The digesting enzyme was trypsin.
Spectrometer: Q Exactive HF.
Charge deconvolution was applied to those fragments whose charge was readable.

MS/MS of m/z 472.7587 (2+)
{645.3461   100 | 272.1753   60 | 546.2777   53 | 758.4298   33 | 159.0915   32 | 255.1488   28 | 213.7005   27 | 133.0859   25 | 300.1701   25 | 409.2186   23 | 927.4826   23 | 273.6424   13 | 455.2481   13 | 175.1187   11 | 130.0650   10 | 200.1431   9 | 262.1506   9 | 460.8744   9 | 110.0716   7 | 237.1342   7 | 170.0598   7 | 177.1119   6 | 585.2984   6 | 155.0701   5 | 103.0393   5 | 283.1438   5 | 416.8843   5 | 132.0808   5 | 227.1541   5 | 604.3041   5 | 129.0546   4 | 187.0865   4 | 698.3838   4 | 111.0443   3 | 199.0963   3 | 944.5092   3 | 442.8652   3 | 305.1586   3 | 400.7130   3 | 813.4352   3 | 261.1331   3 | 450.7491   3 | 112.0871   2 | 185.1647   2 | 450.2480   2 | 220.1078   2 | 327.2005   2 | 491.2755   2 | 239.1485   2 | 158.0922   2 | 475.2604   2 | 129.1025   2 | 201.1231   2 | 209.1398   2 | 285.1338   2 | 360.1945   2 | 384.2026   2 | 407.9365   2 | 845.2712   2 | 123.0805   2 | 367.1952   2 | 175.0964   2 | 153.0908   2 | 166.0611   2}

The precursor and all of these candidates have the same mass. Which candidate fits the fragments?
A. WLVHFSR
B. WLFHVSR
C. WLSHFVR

The answer is A, WLVHFSR. Per candidate, the matched b and y ions number 8 for A, 5 for B and 4 for C.

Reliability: 0.99
Assigned peaks: 110.0716 Imm-H, 112.0871 Imm-R-NH3, 158.0922 y1-NH3, 159.0915 Imm-W, 175.1187 y1, 209.1398 int(VH-CO), 237.1342 int(VH), 262.1506 y2, 272.1753 a2, 273.6424 y4²⁺, 285.1338 int(HF), 300.1701 b2, 384.2026 int(VHF), 409.2186 y3, 546.2777 y4, 645.3461 y5, 758.4298 y6, 944.5092 precursor